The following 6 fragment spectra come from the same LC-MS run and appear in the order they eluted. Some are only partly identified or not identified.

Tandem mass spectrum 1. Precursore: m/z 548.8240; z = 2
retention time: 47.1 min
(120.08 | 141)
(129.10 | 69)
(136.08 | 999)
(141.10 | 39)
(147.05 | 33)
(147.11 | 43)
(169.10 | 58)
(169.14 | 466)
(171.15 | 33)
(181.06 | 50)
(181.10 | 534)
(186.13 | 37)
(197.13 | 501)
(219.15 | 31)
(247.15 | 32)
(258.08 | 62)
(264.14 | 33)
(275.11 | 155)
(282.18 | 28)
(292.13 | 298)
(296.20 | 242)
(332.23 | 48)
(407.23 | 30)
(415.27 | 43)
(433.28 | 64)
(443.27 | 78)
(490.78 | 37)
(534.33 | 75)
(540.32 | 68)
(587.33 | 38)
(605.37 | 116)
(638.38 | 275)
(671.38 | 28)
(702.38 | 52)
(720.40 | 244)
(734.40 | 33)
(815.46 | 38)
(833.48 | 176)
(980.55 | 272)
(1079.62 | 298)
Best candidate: no confident match

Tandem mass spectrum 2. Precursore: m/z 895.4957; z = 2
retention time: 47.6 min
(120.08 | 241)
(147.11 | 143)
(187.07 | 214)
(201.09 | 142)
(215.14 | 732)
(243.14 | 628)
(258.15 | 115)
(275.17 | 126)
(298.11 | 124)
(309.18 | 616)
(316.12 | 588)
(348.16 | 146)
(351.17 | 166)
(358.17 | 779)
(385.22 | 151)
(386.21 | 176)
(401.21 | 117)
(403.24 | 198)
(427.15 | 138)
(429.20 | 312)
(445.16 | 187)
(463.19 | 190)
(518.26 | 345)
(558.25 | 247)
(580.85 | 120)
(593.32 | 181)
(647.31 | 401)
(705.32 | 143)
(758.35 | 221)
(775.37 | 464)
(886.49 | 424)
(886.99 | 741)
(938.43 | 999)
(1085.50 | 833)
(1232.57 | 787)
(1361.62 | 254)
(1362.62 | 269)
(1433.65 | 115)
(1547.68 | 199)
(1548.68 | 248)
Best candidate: QPAAFN[+0.9840]GIVGLKPTYGR, 0.45
Fragment ions:
120.08 → imm. F
351.17 → b4-NH3
580.85 → y11++
886.49 → precursor-H2O++
886.99 → precursor-H2O++ 13C

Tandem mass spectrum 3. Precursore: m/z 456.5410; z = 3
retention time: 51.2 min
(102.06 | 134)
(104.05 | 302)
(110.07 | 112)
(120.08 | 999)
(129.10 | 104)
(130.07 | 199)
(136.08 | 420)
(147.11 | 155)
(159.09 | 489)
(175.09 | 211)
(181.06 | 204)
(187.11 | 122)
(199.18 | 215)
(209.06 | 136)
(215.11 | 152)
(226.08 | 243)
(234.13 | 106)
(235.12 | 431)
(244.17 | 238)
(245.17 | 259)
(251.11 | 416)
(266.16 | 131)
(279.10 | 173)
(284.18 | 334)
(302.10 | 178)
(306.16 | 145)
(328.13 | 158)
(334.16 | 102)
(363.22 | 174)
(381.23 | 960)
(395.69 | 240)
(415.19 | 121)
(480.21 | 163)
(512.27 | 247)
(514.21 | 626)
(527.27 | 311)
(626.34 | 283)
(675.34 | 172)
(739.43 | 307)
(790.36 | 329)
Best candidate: ENFWDYMPHK picked at isotope +1, 0.99
Fragment ions:
102.06 → a1
104.05 → imm. M
110.07 → imm. H
120.08 → imm. F
129.10 → y1-H2O
136.08 → imm. Y
147.11 → y1
159.09 → imm. W
226.08 → b2-H2O
235.12 → PH internal
251.11 → DY-CO internal
266.16 → y2-H2O
279.10 → DY internal
284.18 → y2
306.16 → FW-CO internal
334.16 → FW internal
363.22 → y3-H2O
381.23 → y3
395.69 → y6++
480.21 → y7-NH3++
512.27 → y4
675.34 → y5
790.36 → y6

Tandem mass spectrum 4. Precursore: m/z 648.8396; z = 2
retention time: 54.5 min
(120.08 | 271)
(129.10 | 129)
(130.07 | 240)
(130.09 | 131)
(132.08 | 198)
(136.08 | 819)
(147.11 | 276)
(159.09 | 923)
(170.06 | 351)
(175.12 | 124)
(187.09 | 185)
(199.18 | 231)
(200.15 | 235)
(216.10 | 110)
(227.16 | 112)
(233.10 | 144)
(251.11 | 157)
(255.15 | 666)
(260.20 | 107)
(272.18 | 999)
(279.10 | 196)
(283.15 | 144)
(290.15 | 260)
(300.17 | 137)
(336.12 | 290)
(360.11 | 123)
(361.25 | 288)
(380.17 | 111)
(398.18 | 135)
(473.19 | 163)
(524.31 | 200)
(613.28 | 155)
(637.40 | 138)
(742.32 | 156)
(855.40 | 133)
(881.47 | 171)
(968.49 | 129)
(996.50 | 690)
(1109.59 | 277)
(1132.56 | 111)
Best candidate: WLDDELYTIK picked at isotope +1, 0.99
Fragment ions:
129.10 → y1-H2O
130.09 → y1-NH3
136.08 → imm. Y
147.11 → y1
159.09 → imm. W
260.20 → y2
272.18 → a2
300.17 → b2
360.11 → DDE internal
361.25 → y3
473.19 → LDDE internal
524.31 → y4
637.40 → y5
881.47 → y7
996.50 → y8
1109.59 → y9

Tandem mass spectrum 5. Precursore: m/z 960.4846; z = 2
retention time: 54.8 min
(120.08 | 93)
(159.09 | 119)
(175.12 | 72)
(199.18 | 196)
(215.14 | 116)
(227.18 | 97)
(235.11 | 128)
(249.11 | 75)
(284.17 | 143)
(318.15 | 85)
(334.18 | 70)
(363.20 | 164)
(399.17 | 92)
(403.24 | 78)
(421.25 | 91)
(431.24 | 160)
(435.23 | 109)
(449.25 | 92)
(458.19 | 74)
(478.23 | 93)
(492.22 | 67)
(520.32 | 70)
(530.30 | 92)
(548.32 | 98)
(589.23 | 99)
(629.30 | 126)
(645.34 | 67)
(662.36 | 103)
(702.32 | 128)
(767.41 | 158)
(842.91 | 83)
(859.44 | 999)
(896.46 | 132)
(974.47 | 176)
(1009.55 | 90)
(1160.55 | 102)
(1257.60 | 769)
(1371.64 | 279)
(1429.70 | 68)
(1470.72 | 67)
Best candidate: LTSFVNPWDPNAVDTSR picked at isotope +1, 0.99
Fragment ions:
120.08 → imm. F
159.09 → imm. W
175.12 → y1
215.14 → b2
235.11 → SF internal
284.17 → b3-H2O
334.18 → SFV internal
363.20 → y3
399.17 → PWD internal
421.25 → a4
431.24 → b4-H2O
435.23 → TSFV internal
449.25 → b4
478.23 → y4
520.32 → a5
530.30 → b5-H2O
548.32 → b5
629.30 → y11++
645.34 → b6-NH3
662.36 → b6
859.44 → y8
974.47 → y9
1160.55 → y10
1257.60 → y11
1371.64 → y12
1470.72 → y13

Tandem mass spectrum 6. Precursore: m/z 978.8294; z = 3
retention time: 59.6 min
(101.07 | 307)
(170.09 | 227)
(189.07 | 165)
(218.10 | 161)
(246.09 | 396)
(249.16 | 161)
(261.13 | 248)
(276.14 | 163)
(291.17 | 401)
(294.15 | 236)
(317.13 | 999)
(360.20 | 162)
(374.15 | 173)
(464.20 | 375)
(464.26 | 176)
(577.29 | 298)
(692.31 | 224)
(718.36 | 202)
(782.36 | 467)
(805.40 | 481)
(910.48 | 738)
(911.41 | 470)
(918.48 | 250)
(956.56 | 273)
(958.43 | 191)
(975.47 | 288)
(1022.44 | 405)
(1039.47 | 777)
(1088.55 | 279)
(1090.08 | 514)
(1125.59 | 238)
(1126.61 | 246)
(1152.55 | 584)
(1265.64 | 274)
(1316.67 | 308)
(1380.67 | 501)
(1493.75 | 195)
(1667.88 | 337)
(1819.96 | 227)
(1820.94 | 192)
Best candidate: NMAGFYAPYVPGWDTHGLPIEQQLTK picked at isotope +1, 0.90
Fragment ions:
101.07 → imm. Q
218.10 → a2
246.09 → b2
276.14 → AGF internal
317.13 → b3
360.20 → PYV internal
374.15 → b4
910.48 → y16++
956.56 → y8
1090.08 → y19++
1125.59 → y20++
1819.96 → y16

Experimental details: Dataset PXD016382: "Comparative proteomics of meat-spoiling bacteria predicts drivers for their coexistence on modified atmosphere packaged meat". Conditions of this sample: material: bacterial cells; medium: meat simulation medium; time: exponential growth phase. Protein digestion was performed with trypsin. Acquired on Q Exactive HF-X with HCD.